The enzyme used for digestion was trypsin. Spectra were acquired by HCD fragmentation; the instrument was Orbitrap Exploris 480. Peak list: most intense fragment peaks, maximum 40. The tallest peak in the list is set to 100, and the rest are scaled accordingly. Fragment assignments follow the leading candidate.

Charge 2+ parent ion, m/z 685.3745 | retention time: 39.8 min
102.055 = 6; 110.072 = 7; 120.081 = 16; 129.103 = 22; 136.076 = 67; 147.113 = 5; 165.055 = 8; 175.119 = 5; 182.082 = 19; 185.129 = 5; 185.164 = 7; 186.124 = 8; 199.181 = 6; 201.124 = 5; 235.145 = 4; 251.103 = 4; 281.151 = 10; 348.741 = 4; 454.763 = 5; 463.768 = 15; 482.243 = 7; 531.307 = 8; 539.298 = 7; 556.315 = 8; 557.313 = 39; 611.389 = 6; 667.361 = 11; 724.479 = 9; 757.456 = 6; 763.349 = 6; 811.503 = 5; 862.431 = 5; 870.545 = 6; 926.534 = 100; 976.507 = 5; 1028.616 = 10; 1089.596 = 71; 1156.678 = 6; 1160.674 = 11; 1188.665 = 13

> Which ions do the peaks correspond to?
182.082: y1 +Y; 281.151: y2 +V; 611.389: b5; 724.479: b6 +L; 811.503: b7 +S; 926.534: b8 +D; 463.768: b8++; 1089.596: b9 +Y; 1188.665: b10 +V; 454.763: b8-H2O++; 199.181: a2; 1160.674: a10; 201.124: int(LS); 136.076: imm. Y

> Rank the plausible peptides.
LIRDLLSDYVY
Assignment confidence: 99%
Other possibilities: n/a

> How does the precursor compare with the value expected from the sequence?
The theoretical value, m/z 685.3717, yields a relative error of +4.0 ppm.

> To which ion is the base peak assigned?
The peak at m/z 926.534 is assigned to b8, which represents the first 8 residues (LIRDLLSD), charge 1+.

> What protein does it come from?
Threonine--tRNA ligase (thrS, Q6M057, Methanococcus maripaludis), residues 229 to 239.

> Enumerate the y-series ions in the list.
y1 and y2.